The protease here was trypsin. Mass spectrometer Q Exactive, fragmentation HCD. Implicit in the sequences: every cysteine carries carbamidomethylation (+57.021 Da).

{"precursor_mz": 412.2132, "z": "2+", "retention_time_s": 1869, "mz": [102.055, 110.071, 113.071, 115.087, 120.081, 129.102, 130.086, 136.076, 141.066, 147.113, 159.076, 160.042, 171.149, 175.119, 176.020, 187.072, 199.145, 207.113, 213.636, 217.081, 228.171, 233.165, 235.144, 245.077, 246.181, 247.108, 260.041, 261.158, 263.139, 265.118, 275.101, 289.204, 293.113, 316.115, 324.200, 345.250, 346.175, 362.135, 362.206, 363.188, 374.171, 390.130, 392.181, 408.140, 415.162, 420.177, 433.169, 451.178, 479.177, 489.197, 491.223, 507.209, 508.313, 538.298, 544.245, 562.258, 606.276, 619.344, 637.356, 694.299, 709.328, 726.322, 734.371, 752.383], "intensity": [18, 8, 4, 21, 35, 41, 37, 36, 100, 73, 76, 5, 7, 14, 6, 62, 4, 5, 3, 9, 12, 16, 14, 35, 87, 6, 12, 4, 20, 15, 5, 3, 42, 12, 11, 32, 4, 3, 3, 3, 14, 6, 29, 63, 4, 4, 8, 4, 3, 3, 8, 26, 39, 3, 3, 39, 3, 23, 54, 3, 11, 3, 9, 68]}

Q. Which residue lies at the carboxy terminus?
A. K = lysine.

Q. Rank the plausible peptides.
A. ADEYVVK
Certainty: almost certain

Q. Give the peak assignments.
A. y1 (147.11), y2 (246.18), y3 (345.25), y4 (508.31), y5 (637.36), y6 (752.38), b2 (187.07), b3 (316.12), b4 (479.18), y1-H2O (129.10), y1-NH3 (130.09), y2-H2O (228.17), y5-H2O (619.34), y6-H2O (734.37), a2 (159.08), VV-CO internal (171.15), VV internal (199.15), DE-CO internal (217.08), YV-CO internal (235.14), DE internal (245.08), YV internal (263.14), EY-CO internal (265.12), EY-H2O internal (275.10), EY internal (293.11), YVV internal (362.21), EYV-H2O internal (374.17), DEY-H2O internal (390.13), EYV internal (392.18), DEY internal (408.14), DEYV internal (507.21), immonium E (102.06), immonium Y (136.08)

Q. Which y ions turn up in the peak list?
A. y1, y2, y3, y4, y5 and y6.